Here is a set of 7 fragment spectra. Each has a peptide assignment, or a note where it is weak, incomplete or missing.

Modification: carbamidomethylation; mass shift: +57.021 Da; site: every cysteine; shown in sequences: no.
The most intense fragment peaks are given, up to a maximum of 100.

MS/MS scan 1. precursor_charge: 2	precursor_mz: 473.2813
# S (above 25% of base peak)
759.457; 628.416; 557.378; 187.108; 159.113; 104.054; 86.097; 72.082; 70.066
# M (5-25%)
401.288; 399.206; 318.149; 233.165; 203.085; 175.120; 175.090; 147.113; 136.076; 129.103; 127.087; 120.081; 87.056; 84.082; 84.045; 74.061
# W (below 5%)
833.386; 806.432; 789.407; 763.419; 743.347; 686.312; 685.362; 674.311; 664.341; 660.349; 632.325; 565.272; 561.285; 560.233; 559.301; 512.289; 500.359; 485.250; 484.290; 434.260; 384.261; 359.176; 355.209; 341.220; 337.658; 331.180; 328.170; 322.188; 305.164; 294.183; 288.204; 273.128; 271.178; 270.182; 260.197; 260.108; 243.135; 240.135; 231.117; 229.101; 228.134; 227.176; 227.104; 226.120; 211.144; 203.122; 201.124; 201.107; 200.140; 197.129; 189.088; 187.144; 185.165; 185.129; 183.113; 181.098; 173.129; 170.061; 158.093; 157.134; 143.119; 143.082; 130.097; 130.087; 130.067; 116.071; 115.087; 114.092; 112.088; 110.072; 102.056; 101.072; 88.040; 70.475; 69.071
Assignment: SVMAGVIIR
Confidence in the match: fairly high
Competing matches: none
Intensity explained: 69%; Measured neutral mass: 944.548 Da; Order not shown by the fragments: S1-V2
Assigned peaks:
159.113,a2
759.457,y7
86.097,Imm-L/I
628.416,y6
557.378,y5
187.108,b2
104.054,Imm-M
72.082,Imm-V
175.120,y1
175.090,internal MA-CO
401.288,y3
203.085,internal MA
318.149,b3
288.204,y2
228.134,internal AGV
271.178,y2-NH3
112.088,Imm-R-NH3
359.176,internal VMAG
341.220,internal AGVI
158.093,y1-NH3
384.261,y3-NH3
500.359,y4
270.182,internal GVI
260.108,internal MAG
227.176,internal II
231.117,internal VM
203.122,internal VM-CO

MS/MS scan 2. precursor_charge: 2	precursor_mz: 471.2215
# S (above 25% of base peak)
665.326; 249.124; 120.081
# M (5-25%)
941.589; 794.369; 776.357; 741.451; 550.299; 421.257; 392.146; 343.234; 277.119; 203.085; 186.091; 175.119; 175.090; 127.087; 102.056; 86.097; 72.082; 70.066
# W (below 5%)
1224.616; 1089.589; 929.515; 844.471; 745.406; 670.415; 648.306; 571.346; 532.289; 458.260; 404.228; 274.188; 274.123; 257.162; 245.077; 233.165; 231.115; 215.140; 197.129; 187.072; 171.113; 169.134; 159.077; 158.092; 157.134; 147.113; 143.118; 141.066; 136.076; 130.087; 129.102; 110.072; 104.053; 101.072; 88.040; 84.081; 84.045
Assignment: FEDEFVR
Confidence in the match: high
Competing matches: none
Intensity explained: 64%; Measured neutral mass: 940.428 Da; Order not shown by the fragments: none
Assigned peaks:
120.081,Imm-F
665.326,y5
249.124,a2
794.369,y6
550.299,y4
175.119,y1
421.257,y3
277.119,b2
776.357,y6-H2O
72.082,Imm-V
102.056,Imm-E
392.146,b3
274.188,y2
84.045,Imm-E-H2O
532.289,y4-H2O
245.077,internal ED
257.162,y2-NH3
158.092,y1-NH3
648.306,y5-NH3
404.228,y3-NH3
88.040,Imm-D

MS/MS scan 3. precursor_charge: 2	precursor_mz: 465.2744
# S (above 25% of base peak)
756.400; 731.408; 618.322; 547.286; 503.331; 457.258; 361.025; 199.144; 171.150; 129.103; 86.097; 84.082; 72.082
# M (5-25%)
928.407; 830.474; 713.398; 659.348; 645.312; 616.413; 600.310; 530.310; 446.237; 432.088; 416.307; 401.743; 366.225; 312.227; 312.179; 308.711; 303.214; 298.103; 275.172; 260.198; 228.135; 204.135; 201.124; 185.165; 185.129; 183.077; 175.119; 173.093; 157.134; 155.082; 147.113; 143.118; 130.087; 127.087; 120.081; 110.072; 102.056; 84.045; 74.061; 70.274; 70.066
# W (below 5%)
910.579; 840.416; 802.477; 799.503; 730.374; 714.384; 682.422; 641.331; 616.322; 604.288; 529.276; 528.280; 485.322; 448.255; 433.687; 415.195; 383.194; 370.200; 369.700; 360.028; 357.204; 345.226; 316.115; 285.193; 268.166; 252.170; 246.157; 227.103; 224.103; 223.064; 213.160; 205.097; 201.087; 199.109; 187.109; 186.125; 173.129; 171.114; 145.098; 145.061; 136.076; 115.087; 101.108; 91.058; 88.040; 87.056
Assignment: VVLATGNAGK
Confidence in the match: high
Competing matches: none
Intensity explained: 60%; Measured neutral mass: 928.534 Da; Order not shown by the fragments: G6-N7
Assigned peaks:
171.150,a2
72.082,Imm-V
731.408,y8
86.097,Imm-L/I
199.144,b2
618.322,y7
547.286,y6
84.082,Imm-K-NH3
129.103,y1-H2O
147.113,y1
173.093,internal AT
446.237,y5
130.087,y1-NH3
155.082,internal AT-H2O
600.310,y7-H2O
275.172,y3
312.227,b3
157.134,internal LA-CO
185.165,internal VL-CO
830.474,y9
74.061,Imm-T
204.135,y2
185.129,internal LA
713.398,y8-H2O
357.204,y8-H2O²⁺
529.276,y6-H2O
213.160,internal VL
145.098,internal AT-CO
714.384,y8-NH3
101.108,Imm-K
187.109,y2-NH3
186.125,y2-H2O
87.056,Imm-N

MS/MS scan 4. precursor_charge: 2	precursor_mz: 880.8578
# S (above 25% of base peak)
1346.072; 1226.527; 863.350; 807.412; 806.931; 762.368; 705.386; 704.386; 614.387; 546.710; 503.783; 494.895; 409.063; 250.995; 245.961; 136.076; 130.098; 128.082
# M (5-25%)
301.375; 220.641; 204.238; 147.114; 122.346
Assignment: unassigned
Measured neutral mass: 1759.701 Da

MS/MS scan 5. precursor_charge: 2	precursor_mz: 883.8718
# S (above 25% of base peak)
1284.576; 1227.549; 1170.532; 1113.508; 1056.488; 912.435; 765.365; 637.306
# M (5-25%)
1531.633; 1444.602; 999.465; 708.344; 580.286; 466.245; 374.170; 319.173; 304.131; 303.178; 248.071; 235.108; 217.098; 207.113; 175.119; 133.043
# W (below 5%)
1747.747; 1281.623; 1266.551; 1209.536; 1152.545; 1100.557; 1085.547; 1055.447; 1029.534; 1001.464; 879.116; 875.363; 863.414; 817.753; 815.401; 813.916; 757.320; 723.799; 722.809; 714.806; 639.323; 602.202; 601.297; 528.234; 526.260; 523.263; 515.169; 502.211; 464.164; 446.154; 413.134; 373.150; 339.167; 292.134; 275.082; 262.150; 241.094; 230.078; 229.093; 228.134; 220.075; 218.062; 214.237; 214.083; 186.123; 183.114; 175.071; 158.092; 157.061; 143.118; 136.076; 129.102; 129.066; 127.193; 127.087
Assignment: none found
Measured neutral mass: 1765.729 Da

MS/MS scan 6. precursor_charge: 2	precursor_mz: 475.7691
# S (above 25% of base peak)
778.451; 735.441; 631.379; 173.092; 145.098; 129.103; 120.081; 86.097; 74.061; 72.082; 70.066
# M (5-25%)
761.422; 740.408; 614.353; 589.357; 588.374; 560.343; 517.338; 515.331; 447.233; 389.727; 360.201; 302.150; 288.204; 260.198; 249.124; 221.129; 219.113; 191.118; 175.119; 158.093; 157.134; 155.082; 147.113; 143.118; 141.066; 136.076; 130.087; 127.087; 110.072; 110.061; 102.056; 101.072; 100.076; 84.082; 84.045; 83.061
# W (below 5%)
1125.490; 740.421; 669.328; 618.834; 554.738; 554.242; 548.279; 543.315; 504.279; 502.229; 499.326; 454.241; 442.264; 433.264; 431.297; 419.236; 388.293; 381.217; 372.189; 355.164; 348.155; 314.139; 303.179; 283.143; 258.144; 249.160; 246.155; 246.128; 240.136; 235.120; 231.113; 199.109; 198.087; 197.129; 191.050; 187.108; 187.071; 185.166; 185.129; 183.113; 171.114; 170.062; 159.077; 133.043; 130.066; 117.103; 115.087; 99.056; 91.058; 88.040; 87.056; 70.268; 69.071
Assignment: ATFENKLK
Confidence in the match: low
Competing matches: ATFNEKLK, very low
The peaks leave doubt about the order of one residue pair.
Measured neutral mass: 949.524 Da
Assigned peaks, taking the likeliest candidate:
120.081,Imm-F
86.097,Imm-L/I
145.098,a2
631.379,y5
173.092,b2
74.061,Imm-T
778.451,y6
129.103,y1-H2O
84.082,Imm-K-NH3
84.045,Imm-E-H2O
761.422,y6-NH3
147.113,y1
614.353,y5-NH3
302.150,b3-H2O
102.056,Imm-E
130.087,y1-NH3
260.198,y2
155.082,b2-H2O
389.727,y6²⁺
388.293,y3
372.189,internal ENK
87.056,Imm-N
381.217,y6-NH3²⁺

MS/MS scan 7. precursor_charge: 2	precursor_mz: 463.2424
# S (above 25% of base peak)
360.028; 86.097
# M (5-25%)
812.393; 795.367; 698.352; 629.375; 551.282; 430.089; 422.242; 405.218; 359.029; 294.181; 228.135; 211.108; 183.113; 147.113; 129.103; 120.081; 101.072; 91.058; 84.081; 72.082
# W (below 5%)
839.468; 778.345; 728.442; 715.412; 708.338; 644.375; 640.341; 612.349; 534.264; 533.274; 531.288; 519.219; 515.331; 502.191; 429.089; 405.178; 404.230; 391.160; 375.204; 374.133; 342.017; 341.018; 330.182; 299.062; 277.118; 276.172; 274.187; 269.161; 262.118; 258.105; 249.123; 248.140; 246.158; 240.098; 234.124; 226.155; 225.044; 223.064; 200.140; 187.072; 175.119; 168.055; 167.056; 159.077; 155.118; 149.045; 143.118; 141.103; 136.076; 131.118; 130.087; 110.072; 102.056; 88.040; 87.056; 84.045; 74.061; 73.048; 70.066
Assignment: LNFEQFK
Confidence in the match: fairly high
Competing matches: none
Intensity explained: 60%; Measured neutral mass: 924.470 Da; Order not shown by the fragments: none
Assigned peaks:
86.097,Imm-L/I
698.352,y5
812.393,y6
795.367,y6-NH3
228.135,b2
294.181,y2
120.081,Imm-F
129.103,y1-H2O
211.108,b2-NH3
147.113,y1
551.282,y4
422.242,y3
101.072,Imm-Q
405.218,y3-NH3
84.081,Imm-K-NH3
200.140,a2
404.230,y3-H2O
84.045,Imm-E-H2O
262.118,internal NF
130.087,y1-NH3
533.274,y4-H2O
405.178,internal FEQ
391.160,internal NFE
87.056,Imm-N
277.118,internal FE
234.124,internal NF-CO
258.105,internal EQ
102.056,Imm-E
519.219,internal NFEQ
276.172,y2-H2O
249.123,internal FE-CO
240.098,internal EQ-H2O
375.204,b3

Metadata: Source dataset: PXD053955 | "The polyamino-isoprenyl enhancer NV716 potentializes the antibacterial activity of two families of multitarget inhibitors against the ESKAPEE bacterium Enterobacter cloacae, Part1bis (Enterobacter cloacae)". Organism: Enterobacter cloacae. Proteins were cut into peptides with trypsin. Spectra were acquired on Q Exactive Plus. Processing: isotope clusters collapsed and converted to charge 1; other peaks left as measured.